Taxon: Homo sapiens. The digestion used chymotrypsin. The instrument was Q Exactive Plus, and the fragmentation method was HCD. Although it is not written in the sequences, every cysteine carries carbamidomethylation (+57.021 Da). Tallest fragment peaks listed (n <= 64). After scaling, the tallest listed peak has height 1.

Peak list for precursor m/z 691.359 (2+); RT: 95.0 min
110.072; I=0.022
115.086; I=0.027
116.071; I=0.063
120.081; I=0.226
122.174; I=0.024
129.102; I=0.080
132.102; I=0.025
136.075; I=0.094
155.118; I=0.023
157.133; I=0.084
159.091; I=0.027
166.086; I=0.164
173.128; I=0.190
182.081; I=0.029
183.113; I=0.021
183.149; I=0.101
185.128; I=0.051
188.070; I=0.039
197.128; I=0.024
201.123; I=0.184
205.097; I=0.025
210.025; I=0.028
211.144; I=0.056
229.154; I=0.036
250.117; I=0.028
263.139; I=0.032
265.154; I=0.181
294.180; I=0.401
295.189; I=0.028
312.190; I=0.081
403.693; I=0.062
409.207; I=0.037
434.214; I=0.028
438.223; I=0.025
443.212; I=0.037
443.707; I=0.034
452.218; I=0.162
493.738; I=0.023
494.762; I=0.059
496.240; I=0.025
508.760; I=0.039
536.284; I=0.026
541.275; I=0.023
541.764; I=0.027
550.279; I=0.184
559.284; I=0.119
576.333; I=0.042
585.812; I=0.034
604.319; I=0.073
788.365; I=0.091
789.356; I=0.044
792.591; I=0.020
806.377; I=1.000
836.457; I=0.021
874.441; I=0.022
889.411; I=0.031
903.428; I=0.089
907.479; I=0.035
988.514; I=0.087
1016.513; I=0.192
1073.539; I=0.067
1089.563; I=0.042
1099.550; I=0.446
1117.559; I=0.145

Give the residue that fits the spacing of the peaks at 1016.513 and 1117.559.
gap=101.046; residue=threonine (T); residue mass=101.048

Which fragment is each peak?
y1 +F at 166.086, y2 +V at 265.154, y5 +PLT at 576.333, b3 +NYR at 434.214, b5 +GI at 604.319, b7 +SD at 806.377, b7++ at 403.693, b8 +P at 903.428, b8++ at 452.218, b9 +L at 1016.513, b9++ at 508.760, b10 +T at 1117.559, b10++ at 559.284, b7-H2O at 788.365, b7-NH3 at 789.356, b8-H2O++ at 443.212, b8-NH3++ at 443.707, b10-H2O at 1099.550, b10-H2O++ at 550.279, a2 at 250.117, a9 at 988.514, a10 at 1089.563, int. IS-CO at 173.128, int. IS-H2O at 183.113, int. PL-CO at 183.149, int. IS at 201.123, int. PL at 211.144, int. PLT-H2O at 294.180, int. PLT at 312.190, Imm-F at 120.081, Imm-Y at 136.075

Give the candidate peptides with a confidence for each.
NYRGISDPLTVF (almost certain, 99%)

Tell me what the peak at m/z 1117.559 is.
The peak at m/z 1117.559 is assigned to b10, which represents the first 10 residues (NYRGISDPLT), charge 1+.

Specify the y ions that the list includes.
y1, y2 and y5.

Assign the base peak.
Ion b7 is the peak at m/z 806.377: the first 7 residues (NYRGISD), charge 1+.